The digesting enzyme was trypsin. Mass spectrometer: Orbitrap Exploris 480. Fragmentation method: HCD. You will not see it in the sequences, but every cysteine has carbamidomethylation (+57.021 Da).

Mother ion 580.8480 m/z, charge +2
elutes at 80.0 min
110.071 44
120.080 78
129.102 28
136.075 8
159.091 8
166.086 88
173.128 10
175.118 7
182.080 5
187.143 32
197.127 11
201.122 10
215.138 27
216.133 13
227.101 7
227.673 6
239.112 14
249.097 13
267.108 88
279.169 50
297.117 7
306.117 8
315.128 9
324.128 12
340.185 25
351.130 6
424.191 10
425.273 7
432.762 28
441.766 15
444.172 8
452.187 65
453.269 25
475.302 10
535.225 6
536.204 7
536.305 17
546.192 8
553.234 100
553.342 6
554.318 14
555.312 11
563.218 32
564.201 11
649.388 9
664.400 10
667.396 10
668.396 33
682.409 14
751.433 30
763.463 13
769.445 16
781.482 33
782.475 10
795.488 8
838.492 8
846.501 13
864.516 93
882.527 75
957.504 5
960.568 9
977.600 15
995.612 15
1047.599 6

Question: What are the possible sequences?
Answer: LSKPELLTLF - 99%

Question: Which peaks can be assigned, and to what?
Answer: 864.516 = b(8)-18; 166.086 = y(1); 120.080 = imm F; 882.527 = b(8); 279.169 = y(2); 781.482 = b(7); 668.396 = b(6); 187.143 = int(LT-28); 432.762 = b(8)-18^2; 215.138 = int(LT); 453.269 = int(PELL); 340.185 = int(PEL); 977.600 = b(9)-18; 995.612 = b(9); 441.766 = b(8)^2; 554.318 = int(PELLT); 216.133 = int(SK); 763.463 = b(7)-18; 555.312 = b(5); 197.127 = int(LT-18); 667.396 = int(PELLTL); 201.122 = b(2); 173.128 = a(2); 960.568 = y(8); 227.101 = int(PE); 1047.599 = y(9)

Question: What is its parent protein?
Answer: CTTNBP2 N-terminal-like protein (CTTNBP2NL, Q9P2B4), residues 6 to 15.

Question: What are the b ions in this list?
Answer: b2, b5, b6, b7, b8 and b9.

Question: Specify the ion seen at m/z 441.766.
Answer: The signal at m/z 441.766 corresponds to b(8)^2, namely the first 8 residues (LSKPELLT), charge 2+.